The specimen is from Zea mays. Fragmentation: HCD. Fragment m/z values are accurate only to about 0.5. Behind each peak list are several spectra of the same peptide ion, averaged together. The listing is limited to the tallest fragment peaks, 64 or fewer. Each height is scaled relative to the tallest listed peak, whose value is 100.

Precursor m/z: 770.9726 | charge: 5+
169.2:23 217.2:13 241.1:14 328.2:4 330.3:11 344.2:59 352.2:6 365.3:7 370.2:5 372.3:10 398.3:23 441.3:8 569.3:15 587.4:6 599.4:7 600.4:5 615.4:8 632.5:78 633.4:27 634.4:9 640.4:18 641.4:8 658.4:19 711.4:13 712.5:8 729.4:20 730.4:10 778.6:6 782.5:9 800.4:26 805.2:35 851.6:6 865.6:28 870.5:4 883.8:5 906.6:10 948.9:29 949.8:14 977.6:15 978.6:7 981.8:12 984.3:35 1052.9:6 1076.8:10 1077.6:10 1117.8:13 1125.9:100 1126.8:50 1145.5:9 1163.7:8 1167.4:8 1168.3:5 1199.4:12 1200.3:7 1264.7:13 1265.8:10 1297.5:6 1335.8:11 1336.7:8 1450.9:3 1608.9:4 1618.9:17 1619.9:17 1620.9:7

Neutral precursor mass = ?
3849.827 Da = 5 × (m/z − 1.00728).

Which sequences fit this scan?
EQEEAAAASEELPVM(ox)PWATSVASGYTLLRDPHHNK
Match probability: 98%

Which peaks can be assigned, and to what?
1125.9	y20++
632.5	y5
984.3	y18++
805.2	y14++
948.9	y17++
865.6	y23+++
633.4	y5 isotope
800.4	b8
398.3	y3
729.4	b7
658.4	b6
640.4	b6-H2O
569.3	b5-H2O
241.1	b2-NH3
711.4	b7-H2O
1199.4	y21++
1145.5	b11
782.5	b8-H2O
615.4	y5-NH3
641.4	b6-H2O isotope
587.4	b5
1297.5	y23++
370.2	b3-NH3
870.5	b9-NH3
1608.9	y14
1450.9	y12

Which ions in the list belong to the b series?
b5, b6, b7, b8 and b11.

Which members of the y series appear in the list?
y3, y5, y12, y14, y17, y18, y20, y21 and y23.

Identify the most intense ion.
m/z 1125.9 is due to y20++, that is, the last 20 residues (PWATSVASGYTLLRDPHHNK), charge 2+.